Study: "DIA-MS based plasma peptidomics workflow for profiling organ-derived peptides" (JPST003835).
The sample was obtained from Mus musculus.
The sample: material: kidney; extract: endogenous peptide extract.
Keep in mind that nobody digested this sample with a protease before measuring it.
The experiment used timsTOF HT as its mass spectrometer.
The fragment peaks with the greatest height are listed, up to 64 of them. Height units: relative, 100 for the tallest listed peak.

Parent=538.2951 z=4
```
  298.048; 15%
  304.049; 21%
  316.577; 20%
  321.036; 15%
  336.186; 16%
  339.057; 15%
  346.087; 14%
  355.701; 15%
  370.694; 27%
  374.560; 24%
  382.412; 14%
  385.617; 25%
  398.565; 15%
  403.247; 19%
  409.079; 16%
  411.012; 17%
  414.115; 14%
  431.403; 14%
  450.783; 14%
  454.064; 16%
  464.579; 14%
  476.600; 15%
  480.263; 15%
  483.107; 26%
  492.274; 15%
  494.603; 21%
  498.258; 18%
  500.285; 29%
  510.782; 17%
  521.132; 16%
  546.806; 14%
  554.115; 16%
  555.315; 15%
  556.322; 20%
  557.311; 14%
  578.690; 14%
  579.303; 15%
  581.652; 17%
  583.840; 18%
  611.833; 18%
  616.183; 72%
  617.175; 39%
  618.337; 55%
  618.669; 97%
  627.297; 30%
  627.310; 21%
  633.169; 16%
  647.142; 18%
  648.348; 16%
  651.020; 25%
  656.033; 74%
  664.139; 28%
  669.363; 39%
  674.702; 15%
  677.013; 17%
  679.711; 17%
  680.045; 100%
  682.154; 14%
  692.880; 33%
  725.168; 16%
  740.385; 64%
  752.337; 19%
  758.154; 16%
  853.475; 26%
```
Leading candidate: (ac)-AALTRNPQFQKLLEWHR [99%]
PTMs: acetylation on the N-terminus
Elemental formula: C98H152N30O25
Calculated monoisotopic mass: 2149.1545 Da
Matched intensity: 35%
Bond coverage: 10 of 16
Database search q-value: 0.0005
Peaks accounted for: y3 498.258, y4 627.297, y5 740.385, y5(2+) 370.694, y6 853.475, y10(2+) 692.880, y11(3+) 494.603, y14(3+) 618.337, y15(3+) 656.033, y15(4+) 492.274, y16(3+) 679.711, b5 555.315, b6 669.363, y8-NH3(2+) 546.806, y14(3+) isotope 618.669